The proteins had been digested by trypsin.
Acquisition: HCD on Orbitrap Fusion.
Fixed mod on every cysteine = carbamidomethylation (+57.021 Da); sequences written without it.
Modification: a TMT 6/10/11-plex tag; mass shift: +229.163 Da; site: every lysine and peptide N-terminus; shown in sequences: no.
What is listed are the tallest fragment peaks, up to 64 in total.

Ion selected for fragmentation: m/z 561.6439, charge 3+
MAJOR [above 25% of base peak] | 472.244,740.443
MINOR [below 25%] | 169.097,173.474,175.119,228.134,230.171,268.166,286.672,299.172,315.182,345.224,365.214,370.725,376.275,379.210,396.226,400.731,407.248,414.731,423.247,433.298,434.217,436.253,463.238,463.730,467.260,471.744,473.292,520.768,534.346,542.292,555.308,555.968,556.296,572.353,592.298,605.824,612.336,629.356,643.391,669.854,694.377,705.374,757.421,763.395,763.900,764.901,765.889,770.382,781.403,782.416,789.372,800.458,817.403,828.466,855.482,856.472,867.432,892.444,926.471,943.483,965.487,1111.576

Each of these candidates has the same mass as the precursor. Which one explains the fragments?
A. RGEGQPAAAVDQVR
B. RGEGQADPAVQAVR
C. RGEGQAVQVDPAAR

The answer is B.

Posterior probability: 99%
Matched peaks:
mz,ion
472.244,b(7)²⁺
740.443,y(7)
943.483,b(7)
556.296,b(9)²⁺
175.119,y(1)
643.391,y(6)
572.353,y(5)
370.725,y(7)²⁺
605.824,b(10)²⁺
473.292,y(4)
379.210,b(5)²⁺
669.854,b(11)²⁺
555.968,prec-NH3³⁺
705.374,b(12)²⁺
855.482,y(8)
414.731,b(6)²⁺
520.768,b(8)²⁺
463.730,b(7)-NH3²⁺
612.336,b(4)-NH3
555.308,b(3)-NH3
629.356,b(4)
1111.576,b(9)
230.171,intact tag
757.421,b(5)
286.672,b(3)²⁺
315.182,b(4)²⁺
169.097,int PA
228.134,int VQ
463.238,b(7)-H2O²⁺
345.224,y(3)
467.260,int PAVQA
299.172,int AVQ
396.226,int PAVQ
828.466,b(6)
800.458,a(6)
268.166,int PAV